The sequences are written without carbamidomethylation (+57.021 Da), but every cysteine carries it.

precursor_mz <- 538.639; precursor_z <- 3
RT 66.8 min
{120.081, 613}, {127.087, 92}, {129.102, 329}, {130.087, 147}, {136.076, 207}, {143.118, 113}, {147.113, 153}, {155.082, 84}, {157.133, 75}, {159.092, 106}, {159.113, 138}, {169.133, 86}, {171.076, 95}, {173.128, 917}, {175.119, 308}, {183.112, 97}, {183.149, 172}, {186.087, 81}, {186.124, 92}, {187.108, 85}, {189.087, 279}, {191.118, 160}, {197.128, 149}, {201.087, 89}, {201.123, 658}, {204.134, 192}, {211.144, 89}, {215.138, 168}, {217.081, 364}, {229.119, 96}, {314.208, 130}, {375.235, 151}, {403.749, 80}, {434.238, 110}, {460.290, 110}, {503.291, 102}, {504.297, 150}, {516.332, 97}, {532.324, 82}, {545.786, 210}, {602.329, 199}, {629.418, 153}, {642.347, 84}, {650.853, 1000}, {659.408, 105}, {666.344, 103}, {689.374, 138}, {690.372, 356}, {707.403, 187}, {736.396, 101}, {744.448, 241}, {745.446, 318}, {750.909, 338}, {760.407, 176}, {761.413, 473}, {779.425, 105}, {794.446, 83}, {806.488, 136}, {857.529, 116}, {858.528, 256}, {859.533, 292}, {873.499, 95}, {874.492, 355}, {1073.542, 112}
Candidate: ISLPLGSEERPFLR - 99%
Chemical formula: C73H120N20O21 | Monoisotopic mass: 1612.8937 Da | Matched intensity: 40% | From protein: Semaphorin-4B (SEMA4B, Q9NPR2) | Protein positions: 48-61 | Protein's organism: Homo sapiens | Order not shown by the fragments: G6-R10, P11-L13
Identified fragments:
{120.081, 613} <F immonium>, {127.087, 92} <n/a>, {129.102, 329} <n/a>, {130.087, 147} <n/a>, {136.076, 207} <n/a>, {143.118, 113} <n/a>, {147.113, 153} <n/a>, {155.082, 84} <n/a>, {157.133, 75} <n/a>, {159.092, 106} <n/a>, {159.113, 138} <n/a>, {169.133, 86} <n/a>, {171.076, 95} <n/a>, {173.128, 917} <a2>, {175.119, 308} <y1>, {183.112, 97} <b2-H2O>, {183.149, 172} <n/a>, {186.087, 81} <n/a>, {186.124, 92} <n/a>, {187.108, 85} <n/a>, {189.087, 279} <n/a>, {191.118, 160} <n/a>, {197.128, 149} <n/a>, {201.087, 89} <n/a>, {201.123, 658} <b2>, {204.134, 192} <n/a>, {211.144, 89} <n/a>, {215.138, 168} <n/a>, {217.081, 364} <n/a>, {229.119, 96} <n/a>, {314.208, 130} <b3>, {375.235, 151} <n/a>, {403.749, 80} <n/a>, {434.238, 110} <y11^3>, {460.290, 110} <n/a>, {503.291, 102} <n/a>, {504.297, 150} <n/a>, {516.332, 97} <n/a>, {532.324, 82} <y4>, {545.786, 210} <y9^2>, {602.329, 199} <y10^2>, {629.418, 153} <n/a>, {642.347, 84} <y11-NH3^2>, {650.853, 1000} <y11^2>, {659.408, 105} <n/a>, {666.344, 103} <n/a>, {689.374, 138} <n/a>, {690.372, 356} <n/a>, {707.403, 187} <y12^2>, {736.396, 101} <n/a>, {744.448, 241} <n/a>, {745.446, 318} <n/a>, {750.909, 338} <y13^2>, {760.407, 176} <n/a>, {761.413, 473} <n/a>, {779.425, 105} <b8-H2O>, {794.446, 83} <n/a>, {806.488, 136} <n/a>, {857.529, 116} <n/a>, {858.528, 256} <n/a>, {859.533, 292} <n/a>, {873.499, 95} <n/a>, {874.492, 355} <n/a>, {1073.542, 112} <y9-NH3>

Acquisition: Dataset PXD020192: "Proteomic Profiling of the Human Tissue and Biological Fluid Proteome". Organism: Homo sapiens. Sample conditions: material: medulla oblongata; clinical group: normal. Proteins were cut into peptides with trypsin. The peptide ions were fragmented by HCD; the mass spectrometer was Q Exactive HF.